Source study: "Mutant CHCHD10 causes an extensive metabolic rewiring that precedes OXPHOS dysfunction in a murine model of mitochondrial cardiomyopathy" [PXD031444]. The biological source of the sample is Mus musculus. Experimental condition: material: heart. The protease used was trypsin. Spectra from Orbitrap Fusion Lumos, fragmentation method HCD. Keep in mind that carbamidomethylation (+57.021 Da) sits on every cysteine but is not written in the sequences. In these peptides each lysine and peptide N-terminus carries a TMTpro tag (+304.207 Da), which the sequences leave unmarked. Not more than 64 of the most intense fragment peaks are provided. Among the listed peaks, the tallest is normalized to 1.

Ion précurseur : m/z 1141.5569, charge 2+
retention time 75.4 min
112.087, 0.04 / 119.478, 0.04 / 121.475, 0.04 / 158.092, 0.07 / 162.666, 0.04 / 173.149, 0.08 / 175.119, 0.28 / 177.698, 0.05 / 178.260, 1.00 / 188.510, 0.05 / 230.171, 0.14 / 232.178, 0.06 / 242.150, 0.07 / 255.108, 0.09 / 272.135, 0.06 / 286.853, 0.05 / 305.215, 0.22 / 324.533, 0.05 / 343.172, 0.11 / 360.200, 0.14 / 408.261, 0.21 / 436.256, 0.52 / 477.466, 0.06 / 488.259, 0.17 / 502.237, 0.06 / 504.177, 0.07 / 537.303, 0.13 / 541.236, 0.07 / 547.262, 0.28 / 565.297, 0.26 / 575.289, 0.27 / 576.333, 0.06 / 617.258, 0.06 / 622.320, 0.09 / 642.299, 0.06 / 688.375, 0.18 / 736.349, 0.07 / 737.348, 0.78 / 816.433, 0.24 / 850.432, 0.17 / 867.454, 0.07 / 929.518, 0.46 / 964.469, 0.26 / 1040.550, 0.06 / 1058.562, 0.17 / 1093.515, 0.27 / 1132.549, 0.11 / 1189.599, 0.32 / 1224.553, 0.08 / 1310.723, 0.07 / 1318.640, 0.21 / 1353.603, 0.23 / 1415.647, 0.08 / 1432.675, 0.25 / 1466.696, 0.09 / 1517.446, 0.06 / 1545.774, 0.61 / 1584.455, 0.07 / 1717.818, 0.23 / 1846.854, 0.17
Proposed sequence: MEGDLNEMEIQLSQANR (prob. 99%)
PTMs: only the fixed ones
Monoisotopic mass: 2281.1003 Da
Intensity explained: 75%
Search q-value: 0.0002
Order not fixed by the main ion series: A15-N16
Assigned peaks:
112.087: imm(R-NH3)
158.092: y1-NH3
175.119: y1
242.150: IQ internal
272.135: y2-NH3
305.215: cleaved tag
343.172: y3-NH3
360.200: y3
408.261: a1
436.256: b1
488.259: y4
502.237: MEIQ internal
504.177: NEME internal
537.303: a2
565.297: b2
575.289: y5
622.320: b3
688.375: y6
737.348: b4
816.433: y7
850.432: b5
929.518: y8
964.469: b6
1040.550: y9-H2O
1058.562: y9
1093.515: b7
1132.549: precursor-H2O^2
1189.599: y10
1224.553: b8
1318.640: y11
1353.603: b9
1415.647: y12-NH3
1432.675: y12
1466.696: b10
1545.774: y13
1717.818: y15
1846.854: y16